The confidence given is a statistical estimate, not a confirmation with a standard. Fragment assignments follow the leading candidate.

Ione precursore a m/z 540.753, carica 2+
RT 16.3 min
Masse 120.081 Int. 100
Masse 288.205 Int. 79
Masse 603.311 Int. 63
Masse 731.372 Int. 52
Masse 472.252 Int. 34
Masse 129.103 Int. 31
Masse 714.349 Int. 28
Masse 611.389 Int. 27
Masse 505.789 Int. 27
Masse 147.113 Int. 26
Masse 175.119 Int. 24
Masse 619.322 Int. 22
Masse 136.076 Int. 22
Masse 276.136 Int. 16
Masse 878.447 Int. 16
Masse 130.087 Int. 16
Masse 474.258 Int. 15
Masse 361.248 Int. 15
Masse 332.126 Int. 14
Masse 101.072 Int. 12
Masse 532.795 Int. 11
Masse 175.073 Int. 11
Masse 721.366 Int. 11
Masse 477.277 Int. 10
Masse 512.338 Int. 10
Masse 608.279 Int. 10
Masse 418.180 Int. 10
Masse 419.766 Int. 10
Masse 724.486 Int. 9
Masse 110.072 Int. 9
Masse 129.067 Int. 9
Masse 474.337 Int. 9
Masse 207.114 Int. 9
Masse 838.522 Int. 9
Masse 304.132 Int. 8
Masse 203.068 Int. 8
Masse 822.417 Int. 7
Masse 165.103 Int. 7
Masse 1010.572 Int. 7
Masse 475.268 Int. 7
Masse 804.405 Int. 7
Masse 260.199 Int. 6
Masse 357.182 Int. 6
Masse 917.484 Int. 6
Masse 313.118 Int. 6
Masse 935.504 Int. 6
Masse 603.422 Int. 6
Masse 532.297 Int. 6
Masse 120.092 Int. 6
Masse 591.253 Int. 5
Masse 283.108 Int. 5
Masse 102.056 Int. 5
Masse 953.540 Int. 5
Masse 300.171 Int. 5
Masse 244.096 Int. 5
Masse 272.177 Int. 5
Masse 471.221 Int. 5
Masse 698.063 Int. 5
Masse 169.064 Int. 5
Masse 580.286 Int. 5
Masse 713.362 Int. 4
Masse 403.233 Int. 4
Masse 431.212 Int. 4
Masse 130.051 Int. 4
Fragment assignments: y1 +R at 175.119, y2 +I at 288.205, y3 +D at 403.233, y5 +EA at 603.311, y6 +Q at 731.372, y7 +F at 878.447, b2 +DS at 203.068, y6-H2O at 713.362, y6-NH3 at 714.349, y6-H2O++ at 357.182, y7-NH3++ at 431.212, b3-H2O at 332.126, a2 at 175.073, FQ internal at 276.136, Q immonium at 101.072, E immonium at 102.056, F immonium at 120.081
Best candidate: DSFQEADIR, probability 0.99
Mods: none
Formula: C45H69N13O18
Matched intensity: 47%
Protein's organism: Acididesulfobacillus acetoxydans
Likely interfering peptide: AGDNLHLTLK, 2+, precursor 541.31. Ions: b2 at 129.067, y1 at 147.113, b3 at 244.096, y2 at 260.199, y3 at 361.248, b5 at 471.221, b6 at 608.279, y5 at 611.389, b7 at 721.366, b8 at 822.417, y7 at 838.522, b9 at 935.504, y9 at 1010.572

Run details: This sample is of Acididesulfobacillus acetoxydans origin. Sample conditions: strain: DSM 29876; material: cells; medium: anoxic basal medium with glycerol and yeast extract; time: mid-exponential phase; treatment: nitrate as electron acceptor (20 mM nitrate). The protein sample was treated with trypsin for digestion. How were the spectra acquired? On Orbitrap Exploris 480, using HCD.